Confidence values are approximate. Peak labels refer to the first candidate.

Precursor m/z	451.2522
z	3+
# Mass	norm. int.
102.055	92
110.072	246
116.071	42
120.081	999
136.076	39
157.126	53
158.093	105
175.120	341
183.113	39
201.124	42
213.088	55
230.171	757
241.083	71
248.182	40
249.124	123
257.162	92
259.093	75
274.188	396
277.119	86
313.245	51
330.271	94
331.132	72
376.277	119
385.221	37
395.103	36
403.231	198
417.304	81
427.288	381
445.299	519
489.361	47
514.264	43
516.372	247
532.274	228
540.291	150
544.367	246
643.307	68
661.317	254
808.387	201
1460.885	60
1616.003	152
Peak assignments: Imm-E = 102.055, Imm-F = 120.081, y1-NH3 = 158.093, y1 = 175.120, whole tag = 230.171, int EE-H2O = 241.083, int FE-CO = 249.124, y2-NH3 = 257.162, int EE = 259.093, y2 = 274.188, int FE = 277.119, a1 = 330.271, y3-H2O = 385.221, y3 = 403.231, a2 = 417.304, b2-H2O = 427.288, b2 = 445.299, y4-H2O = 514.264, a3 = 516.372, y4 = 532.274, b3 = 544.367, y5-H2O = 643.307, y5 = 661.317, y6 = 808.387
Top hit: K[TMT6plex]SVFEEEVR - probable, 95%
Modified residues: a TMT 6/10/11-plex tag on K1
Molecular formula: C57[13C]4H99N14[15N]O19
Precursor error: +0.1 ppm
Share of listed intensity explained: 82%
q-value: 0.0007
Protein match: Lamin-B2 (LMNB2, Q03252)
Protein's organism: Homo sapiens
Precursor neutral mass: 1350.735 Da
Order not fixed by the main ion series: K1-S2

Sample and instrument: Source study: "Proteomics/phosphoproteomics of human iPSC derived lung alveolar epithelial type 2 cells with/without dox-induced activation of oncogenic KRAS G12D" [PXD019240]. The sample material stems from Homo sapiens. Sample details: strain: iPSC line with NKX2-1 GFP and SFTPC tdTomato reporters; material: iPSC-derived alveolar epithelial type 2 cells; genotype: doxycycline-inducible KRAS G12D in AAVS1; extract: whole proteome; tmt mix: doxycycline vs vehicle. Digestion of the proteins employed trypsin. Data acquired on Q Exactive HF-X. Fragment peaks have been charge-reduced to 1+ wherever their charge could be determined.